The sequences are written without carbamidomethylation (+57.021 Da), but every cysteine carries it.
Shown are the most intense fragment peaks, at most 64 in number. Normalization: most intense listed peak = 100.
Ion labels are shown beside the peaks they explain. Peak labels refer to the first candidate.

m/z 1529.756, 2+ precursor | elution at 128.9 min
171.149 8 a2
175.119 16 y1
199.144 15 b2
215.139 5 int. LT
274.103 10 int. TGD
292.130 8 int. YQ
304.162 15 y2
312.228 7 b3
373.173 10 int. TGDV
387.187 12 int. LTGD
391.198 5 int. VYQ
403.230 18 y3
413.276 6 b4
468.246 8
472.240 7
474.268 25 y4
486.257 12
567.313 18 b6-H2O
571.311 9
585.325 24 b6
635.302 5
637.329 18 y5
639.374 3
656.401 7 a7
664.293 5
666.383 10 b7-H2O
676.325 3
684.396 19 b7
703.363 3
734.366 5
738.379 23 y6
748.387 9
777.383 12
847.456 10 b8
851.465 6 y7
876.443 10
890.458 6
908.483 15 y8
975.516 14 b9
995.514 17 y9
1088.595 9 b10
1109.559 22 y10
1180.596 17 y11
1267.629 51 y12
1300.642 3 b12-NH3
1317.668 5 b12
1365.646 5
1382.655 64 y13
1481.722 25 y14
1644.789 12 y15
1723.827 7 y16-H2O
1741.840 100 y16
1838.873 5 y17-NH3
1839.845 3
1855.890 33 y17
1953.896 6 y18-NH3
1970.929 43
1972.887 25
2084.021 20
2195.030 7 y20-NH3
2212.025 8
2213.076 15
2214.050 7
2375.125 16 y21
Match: VVLTGDVYQIDNPYVDSANSGLTYAVER (0.99)
Elemental formula: C135H208N34O47; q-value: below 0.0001; Measured neutral mass: 3057.497 Da

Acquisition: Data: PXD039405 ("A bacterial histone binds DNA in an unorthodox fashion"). The sample: organism: Bdellovibrio bacteriovorus; material: cells; extract: whole cell extract; method: Q Exactive, HCD, 120 min gradient. The peptides result from digestion with trypsin. The fragmentation method was HCD.